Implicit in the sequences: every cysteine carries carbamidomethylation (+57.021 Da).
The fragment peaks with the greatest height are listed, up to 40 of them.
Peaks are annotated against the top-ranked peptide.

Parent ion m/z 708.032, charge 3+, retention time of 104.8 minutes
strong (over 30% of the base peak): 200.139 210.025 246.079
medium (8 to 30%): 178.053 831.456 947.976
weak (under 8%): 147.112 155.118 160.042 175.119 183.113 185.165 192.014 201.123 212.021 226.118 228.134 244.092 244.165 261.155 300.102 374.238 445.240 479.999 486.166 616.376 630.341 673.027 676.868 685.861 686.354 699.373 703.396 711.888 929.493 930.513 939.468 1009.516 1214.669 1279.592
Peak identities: y1 +K (147.112), y2 +N (261.155), y3 +L (374.238), y5 +NK (616.376), y10 (1214.669), y12²⁺ +AH (711.888), y16²⁺ (947.976), b2 +NL (228.134), y16-NH3²⁺ (939.468), a2 (200.139)
Call: NLN[+0.9840]DEIAHQDELINKLNK [leaning, 80%]
Measured neutral mass: 2121.074 Da

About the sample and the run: Derived from Drosophila melanogaster. Conditions of this sample: material: whole larvae lysate; extract: anti-Myc immunoprecipitation. Digestion: trypsin. Acquisition was done on Q Exactive.